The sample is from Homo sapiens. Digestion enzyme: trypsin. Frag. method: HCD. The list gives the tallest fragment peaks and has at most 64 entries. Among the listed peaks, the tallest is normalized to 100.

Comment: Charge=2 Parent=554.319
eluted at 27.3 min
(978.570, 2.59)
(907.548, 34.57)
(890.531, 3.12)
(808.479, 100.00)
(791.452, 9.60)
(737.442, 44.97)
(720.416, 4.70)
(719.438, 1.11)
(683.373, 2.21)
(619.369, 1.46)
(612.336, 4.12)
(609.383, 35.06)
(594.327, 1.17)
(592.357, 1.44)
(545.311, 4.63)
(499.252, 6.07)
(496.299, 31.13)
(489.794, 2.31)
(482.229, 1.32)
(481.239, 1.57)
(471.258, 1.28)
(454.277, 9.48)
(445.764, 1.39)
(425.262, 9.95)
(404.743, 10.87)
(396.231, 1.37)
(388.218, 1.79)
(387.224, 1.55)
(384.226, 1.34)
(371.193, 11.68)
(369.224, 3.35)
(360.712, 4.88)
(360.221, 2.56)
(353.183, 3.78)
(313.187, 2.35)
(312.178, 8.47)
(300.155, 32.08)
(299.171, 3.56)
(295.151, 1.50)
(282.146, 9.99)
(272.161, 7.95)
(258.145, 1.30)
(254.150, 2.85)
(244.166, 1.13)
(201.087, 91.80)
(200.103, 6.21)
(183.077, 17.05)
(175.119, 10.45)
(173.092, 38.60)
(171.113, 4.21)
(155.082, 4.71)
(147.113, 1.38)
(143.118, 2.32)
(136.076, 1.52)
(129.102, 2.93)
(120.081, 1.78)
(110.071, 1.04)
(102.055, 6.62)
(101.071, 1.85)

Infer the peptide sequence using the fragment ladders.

The precursor, m/z 554.319 with charge state 2+, has neutral mass 1106.623 Da.

y ions in order from the C-terminus, measured from water plus a proton (19.018):
y1 175.119: +156.101 = R
y2 312.178: +137.059 = H
y3 425.262: +113.084 = L/I
y4 496.299: +71.037 = A
y5 609.383: +113.084 = L/I
y6 737.442: +128.059 = Q
y7 808.479: +71.037 = A
y8 907.548: +99.069 = V
MH+ exceeds the last y ion by 200.08, corresponding to a gap (could be A + E, in either order)

The b ladder begins at 1.007 (a proton) and is read from the N-terminus:
b2 201.087: +200.080 = a gap (could be A + E, in either order)
b3 300.155: +99.068 = V
b4 371.193: +71.038 = A
b5 499.252: +128.059 = Q
b6 612.336: +113.084 = L/I
b7 683.373: +71.037 = A
End of the b ladder to MH+ - H2O: 406.25 = a gap, not read here

Partial sequence: [200.080 Da]VAQLALHR. L = Leu or Ile.

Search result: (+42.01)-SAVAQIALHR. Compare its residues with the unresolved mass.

- (+42.01)-SA: calculated 200.080, observed 200.080
Total: 1106.620 Da calculated, 1106.623 Da from the precursor.

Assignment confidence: very strong, 99%
Marked peaks: 175.119 -> y1 +R | 312.178 -> y2 +H | 425.262 -> y3 +L | 496.299 -> y4 +A | 609.383 -> y5 +I | 737.442 -> y6 +Q | 369.224 -> y6++ | 808.479 -> y7 +A | 404.743 -> y7++ | 907.548 -> y8 +V | 454.277 -> y8++ | 489.794 -> y9++ +A | 201.087 -> b2 +(+42.01)-SA | 300.155 -> b3 +V | 371.193 -> b4 +A | 499.252 -> b5 +Q | 612.336 -> b6 +I | 683.373 -> b7 +A | 295.151 -> y2-NH3 | 592.357 -> y5-NH3 | 720.416 -> y6-NH3 | 360.712 -> y6-NH3++ | 791.452 -> y7-NH3 | 396.231 -> y7-NH3++ | 445.764 -> y8-NH3++ | 183.077 -> b2-H2O | 282.146 -> b3-H2O | 353.183 -> b4-H2O | 481.239 -> b5-H2O | 482.229 -> b5-NH3 | 594.327 -> b6-H2O | 102.055 -> a1 | 173.092 -> a2 | 272.161 -> a3 | 471.258 -> a5 | 545.311 -> precursor-H2O++ | 143.118 -> int(AV-CO) | 171.113 -> int(AV) | 200.103 -> int(AQ) | 299.171 -> int(VAQ) | 313.187 -> int(AQI) | 384.226 -> int(AQIA) | 101.071 -> imm(Q) | 110.071 -> imm(H)